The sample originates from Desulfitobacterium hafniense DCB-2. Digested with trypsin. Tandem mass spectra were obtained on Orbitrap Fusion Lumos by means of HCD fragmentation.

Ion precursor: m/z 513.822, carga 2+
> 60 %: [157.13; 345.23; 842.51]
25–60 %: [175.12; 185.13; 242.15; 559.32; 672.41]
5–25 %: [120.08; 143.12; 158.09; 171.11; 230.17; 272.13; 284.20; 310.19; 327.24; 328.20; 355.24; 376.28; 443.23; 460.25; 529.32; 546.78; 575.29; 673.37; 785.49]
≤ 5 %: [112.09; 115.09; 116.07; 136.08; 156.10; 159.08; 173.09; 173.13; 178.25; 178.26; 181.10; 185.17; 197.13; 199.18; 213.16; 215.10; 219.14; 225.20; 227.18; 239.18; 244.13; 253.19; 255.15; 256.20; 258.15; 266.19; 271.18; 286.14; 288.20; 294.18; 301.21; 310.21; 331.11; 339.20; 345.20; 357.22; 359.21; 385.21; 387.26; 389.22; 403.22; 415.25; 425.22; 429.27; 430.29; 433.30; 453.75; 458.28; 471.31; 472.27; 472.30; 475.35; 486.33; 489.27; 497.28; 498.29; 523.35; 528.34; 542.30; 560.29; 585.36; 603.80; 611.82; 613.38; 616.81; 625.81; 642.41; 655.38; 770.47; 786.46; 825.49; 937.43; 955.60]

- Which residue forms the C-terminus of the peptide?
  That is arginine (R).

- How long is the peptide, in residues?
  The peptide is 10 residues long.

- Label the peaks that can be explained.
  y1 175.12, y2 288.20, y3 345.23, y4 460.25, y5 559.32, y6 672.41, y7 785.49, y8 842.51, y9 955.60, b2 185.13, b3 242.15, b4 355.24, y1-NH3 158.09, y2-NH3 271.18, y3-NH3 328.20, y4-NH3 443.23, y5-NH3 542.30, y6-NH3 655.38, y8-NH3 825.49, a2 157.13, a4 327.24, internal LG-CO 143.12, internal LG 171.11, internal IV-CO 185.17, internal LI-CO 199.18, internal IV 213.16, internal VD 215.10, internal LI 227.18, internal VDG 272.13, internal LGL 284.20, internal DGL 286.14, internal IVDG 385.21, Imm-R-NH3 112.09

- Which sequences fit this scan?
  1. ALGLIVDGLR - 0.99

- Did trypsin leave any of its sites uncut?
  Missed sites: 0.